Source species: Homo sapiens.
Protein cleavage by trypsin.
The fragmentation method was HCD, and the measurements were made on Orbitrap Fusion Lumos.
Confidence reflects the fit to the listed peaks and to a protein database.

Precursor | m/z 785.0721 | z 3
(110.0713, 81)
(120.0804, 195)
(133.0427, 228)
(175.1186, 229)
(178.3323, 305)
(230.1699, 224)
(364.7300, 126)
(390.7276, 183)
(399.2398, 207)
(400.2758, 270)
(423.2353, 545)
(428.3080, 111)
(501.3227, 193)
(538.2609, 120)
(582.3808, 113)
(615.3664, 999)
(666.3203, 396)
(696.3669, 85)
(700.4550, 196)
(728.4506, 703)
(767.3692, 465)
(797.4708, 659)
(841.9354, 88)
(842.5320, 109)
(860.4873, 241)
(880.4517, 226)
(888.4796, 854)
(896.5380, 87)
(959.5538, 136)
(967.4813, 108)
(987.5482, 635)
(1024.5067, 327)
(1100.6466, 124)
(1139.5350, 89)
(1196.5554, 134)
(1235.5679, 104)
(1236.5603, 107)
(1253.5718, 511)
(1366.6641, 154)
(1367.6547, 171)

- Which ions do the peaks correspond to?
  imm. F 120.08 | imm. C(cam) 133.04 | y1 175.12 | cleaved tag 230.17 | b2 400.28 | y3 423.24 | b3 501.32 | y4 538.26 | b4 615.37 | y6 666.32 | a5 700.46 | b5 728.45 | y7 767.37 | a6 860.49 | y8 880.45 | b6 888.48 | a7 959.55 | y9 967.48 | b7 987.55 | y10 1024.51 | y11 1139.54 | y12 1196.56 | y13-H2O 1235.57 | y13-NH3 1236.56 | y13 1253.57 | y14 1366.66

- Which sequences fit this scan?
  [+229.1629]-GITNLC[+57.0215]VIGGDGSLTGADTFR [high]

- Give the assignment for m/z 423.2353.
  The identity of the m/z 423.2353 peak is y3: the last 3 residues (TFR), charge 1+.

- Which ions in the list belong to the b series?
  b2, b3, b4, b5, b6 and b7.